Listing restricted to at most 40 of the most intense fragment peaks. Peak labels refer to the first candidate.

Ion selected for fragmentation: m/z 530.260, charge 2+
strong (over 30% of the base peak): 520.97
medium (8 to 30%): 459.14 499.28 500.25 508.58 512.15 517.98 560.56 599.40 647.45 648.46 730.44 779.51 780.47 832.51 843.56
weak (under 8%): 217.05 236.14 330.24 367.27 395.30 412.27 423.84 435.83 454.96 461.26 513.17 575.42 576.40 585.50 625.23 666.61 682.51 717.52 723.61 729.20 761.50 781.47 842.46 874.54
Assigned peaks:
500.25 → y4
599.40 → y5 +V
730.44 → y6 +M
843.56 → y7 +L
217.05 → b2 +TD
330.24 → b3 +L
461.26 → b4 +M
520.97 → precursor-18^2
Possible peptides:
1. TDLMVEESK[+8.0142] (98%)
Modifications: a heavy SILAC label on K9 | Elemental formula: C37[13C]6H74N8[15N]2O18S | Calculated mass: 1058.5045 Da | Explained intensity: 44% | Cleavages seen: 4 of 8 | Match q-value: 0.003 | Protein: 6-phosphogluconate dehydrogenase, decarboxylating (gnd, Q931R3) | Taxon: Staphylococcus aureus | Precursor neutral mass: 1058.505 Da | Residues the ladder does not order: T1-D2, E6-K9

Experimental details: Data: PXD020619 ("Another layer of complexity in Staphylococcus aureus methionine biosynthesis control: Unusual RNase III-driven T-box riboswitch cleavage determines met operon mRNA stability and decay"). The material is from Staphylococcus aureus subsp. aureus str. Newman. Sample conditions: strain: Newman; material: cells; medium: chemically defined medium without methionine; treatment: methionine addition after methionine deprivation; dose: 10 mM methionine. Proteolytic enzyme: trypsin. Fragment tolerance: 0.5 m/z.